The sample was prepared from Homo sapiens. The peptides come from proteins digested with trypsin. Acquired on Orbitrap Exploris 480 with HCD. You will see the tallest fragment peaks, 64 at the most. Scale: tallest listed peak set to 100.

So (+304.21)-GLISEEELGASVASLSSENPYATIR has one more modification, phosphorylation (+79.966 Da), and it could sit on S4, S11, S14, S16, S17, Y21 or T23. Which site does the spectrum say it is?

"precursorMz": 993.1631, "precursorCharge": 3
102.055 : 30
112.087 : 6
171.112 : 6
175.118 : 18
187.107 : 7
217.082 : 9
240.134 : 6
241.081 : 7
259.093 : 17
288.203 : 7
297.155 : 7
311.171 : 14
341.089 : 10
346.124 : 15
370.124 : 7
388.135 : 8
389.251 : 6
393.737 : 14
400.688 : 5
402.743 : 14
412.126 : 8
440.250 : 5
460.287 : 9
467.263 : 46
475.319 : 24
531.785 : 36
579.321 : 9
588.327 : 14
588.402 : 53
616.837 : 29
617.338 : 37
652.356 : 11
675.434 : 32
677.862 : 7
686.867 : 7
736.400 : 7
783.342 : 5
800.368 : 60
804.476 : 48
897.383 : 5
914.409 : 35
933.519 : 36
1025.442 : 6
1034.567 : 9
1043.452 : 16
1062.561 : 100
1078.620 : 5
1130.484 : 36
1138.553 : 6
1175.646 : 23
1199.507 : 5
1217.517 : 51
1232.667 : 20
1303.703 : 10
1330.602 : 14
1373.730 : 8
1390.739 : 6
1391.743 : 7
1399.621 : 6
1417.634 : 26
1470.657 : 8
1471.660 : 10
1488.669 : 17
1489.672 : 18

It sits on Y21: (+304.21)-GLISEEELGASVASLSSENPY(+79.97)ATIR. Modification at Y21 explains y3 at 389.251 and y4 at 460.287; modification at T23 does not. Ion evidence (y6 at 800.368, y7 at 914.409 and y8 at 1043.452) fits Y21, not S17. Judged by y6 at 800.368, y7 at 914.409 and y9 at 1130.484, the fit is to Y21 and not to S16.

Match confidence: 99%
Interpreted peaks: 1062.561 = b7; 800.368 = y6; 588.402 = b3; 1217.517 = y10; 804.476 = b5; 1130.484 = y9; 933.519 = b6; 914.409 = y7; 675.434 = b4; 102.055 = imm. E; 1417.634 = y12; 475.319 = b2; 1175.646 = b8; 1232.667 = b9; 1489.672 = y13 13C; 175.118 = y1; 1488.669 = y13; 259.093 = int(EE); 1043.452 = y8; 346.124 = int(SEE); 1330.602 = y11; 1471.660 = y13-H2O 13C; 341.089 = int(PY(+79.97)); 1303.703 = b10; 460.287 = y4; 1034.567 = a7; 217.082 = int(SE); 388.135 = int(EEE); 1470.657 = y13-H2O; 412.126 = int(PY(+79.97)A); 288.203 = y2; 1391.743 = b11 13C; 370.124 = int(EEE-H2O); 187.107 = int(SV); 241.081 = int(EE-H2O); 389.251 = y3; 1399.621 = y12-H2O; 171.112 = int(LG); 1390.739 = b11; 112.087 = imm. R-NH3; 1025.442 = y8-H2O; 897.383 = y7-NH3; 783.342 = y6-NH3; 1199.507 = y10-H2O; 400.688 = y6 2+